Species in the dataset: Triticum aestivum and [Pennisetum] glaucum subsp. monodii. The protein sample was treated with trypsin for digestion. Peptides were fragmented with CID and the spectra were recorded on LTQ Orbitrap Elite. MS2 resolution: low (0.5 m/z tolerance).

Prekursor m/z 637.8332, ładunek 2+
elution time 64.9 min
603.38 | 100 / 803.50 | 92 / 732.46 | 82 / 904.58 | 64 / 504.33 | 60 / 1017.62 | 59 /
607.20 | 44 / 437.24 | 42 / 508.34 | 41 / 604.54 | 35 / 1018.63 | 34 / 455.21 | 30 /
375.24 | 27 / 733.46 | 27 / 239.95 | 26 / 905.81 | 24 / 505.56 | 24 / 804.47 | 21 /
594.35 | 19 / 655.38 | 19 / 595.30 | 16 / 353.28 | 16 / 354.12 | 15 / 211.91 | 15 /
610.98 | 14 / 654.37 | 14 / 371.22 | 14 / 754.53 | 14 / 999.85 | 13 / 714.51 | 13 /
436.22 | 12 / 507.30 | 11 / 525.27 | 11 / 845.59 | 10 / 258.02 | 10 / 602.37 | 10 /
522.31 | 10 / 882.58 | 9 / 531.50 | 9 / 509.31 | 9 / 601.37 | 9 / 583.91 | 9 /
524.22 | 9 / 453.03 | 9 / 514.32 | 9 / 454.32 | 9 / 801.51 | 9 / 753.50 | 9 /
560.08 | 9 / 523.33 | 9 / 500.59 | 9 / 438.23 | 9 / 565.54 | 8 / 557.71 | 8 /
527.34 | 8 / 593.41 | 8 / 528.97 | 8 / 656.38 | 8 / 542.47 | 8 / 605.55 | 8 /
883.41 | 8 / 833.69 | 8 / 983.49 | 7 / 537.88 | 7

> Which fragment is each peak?
375.24 [y3] | 504.33 [y4] | 603.38 [y5] | 732.46 [y6] | 803.50 [y7] | 904.58 [y8] | 453.03 [y8++] | 1017.62 [y9] | 258.02 [b2] | 371.22 [b3] | 353.28 [b3-H2O] | 454.32 [b4-H2O] | 455.21 [b4-NH3] | 525.27 [b5-H2O] | 654.37 [b6-H2O] | 655.38 [b6-NH3] | 753.50 [b7-H2O] | 983.49 [b9-H2O] | 604.54 [y5 13C] | 656.38 [b6-NH3 13C] | 733.46 [y6 13C] | 804.47 [y7 13C] | 1018.63 [y9 13C]

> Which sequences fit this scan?
QELTAEVETVR
Posterior probability: 99%
Competing matches: nothing close

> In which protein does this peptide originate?
VIP1 protein (TRAES_3BF026500160CFD_c1, A0A077S237, Triticum aestivum), residues 139 to 149 (other genes whose proteins hold it: 2).

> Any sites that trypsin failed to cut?
The peptide contains none.